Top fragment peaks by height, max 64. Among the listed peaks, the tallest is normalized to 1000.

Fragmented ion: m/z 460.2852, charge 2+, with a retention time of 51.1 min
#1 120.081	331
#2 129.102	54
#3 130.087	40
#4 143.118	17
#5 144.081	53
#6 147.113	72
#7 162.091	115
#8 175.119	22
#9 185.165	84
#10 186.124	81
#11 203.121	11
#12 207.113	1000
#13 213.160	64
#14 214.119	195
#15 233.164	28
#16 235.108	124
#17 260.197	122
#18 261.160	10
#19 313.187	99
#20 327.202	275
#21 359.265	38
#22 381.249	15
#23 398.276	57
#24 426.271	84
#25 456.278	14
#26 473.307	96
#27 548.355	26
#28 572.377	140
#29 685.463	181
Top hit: SFLVNVLK [99%]
Monoisotopic mass: 918.5539 Da
Error: +2.2 ppm
Intensity explained: 91%
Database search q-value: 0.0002
From protein: Transcriptional regulator MntR (TPE_0797, S5ZYU5)
Neutral mass: 918.556 Da
Order not shown by the fragments: S1-F2
Peaks accounted for:
y1	147.11
y2	260.20
y3	359.27
y4	473.31
y5	572.38
y6	685.46
b2	235.11
y1-H2O	129.10
y1-NH3	130.09
y4-NH3	456.28
a2	207.11
internal LV-CO	185.17
internal VN-CO	186.12
internal LV	213.16
internal VN	214.12
internal FL-CO	233.16
internal FL	261.16
internal VNV	313.19
internal LVN	327.20
internal LVNV	426.27
imm F	120.08

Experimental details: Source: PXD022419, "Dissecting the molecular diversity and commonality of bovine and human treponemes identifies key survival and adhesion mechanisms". The protease here was trypsin. The instrument used was Q Exactive.